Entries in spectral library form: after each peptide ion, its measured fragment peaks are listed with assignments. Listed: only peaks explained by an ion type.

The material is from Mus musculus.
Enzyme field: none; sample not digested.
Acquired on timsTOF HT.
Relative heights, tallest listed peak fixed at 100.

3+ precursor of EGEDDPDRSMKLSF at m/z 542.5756
(253.1146,3) = y2
(298.1027,8) = b3-H2O
(413.1339,8) = b4-H2O
(480.5520,8) = y12^3+
(492.2570,6) = y8^2+
(494.2967,4) = y4
(528.1552,6) = b5-H2O
(531.7733,10) = y9-H2O^2+
(540.7815,100) = y9^2+
(598.2930,29) = y10^2+
(625.3444,3) = y5
(646.8002,4) = y11-H2O^2+
(655.8071,29) = y11^2+
(656.3121,31) = y11^2+ M+1
(711.3214,6) = y12-H2O^2+
(711.8232,9) = y12-NH3^2+
(720.3291,17) = y12^2+
(721.8112,6) = b13-H2O^2+
(739.8304,3) = y13-H2O^2+
(748.8430,9) = y13^2+
ID confidence: near certain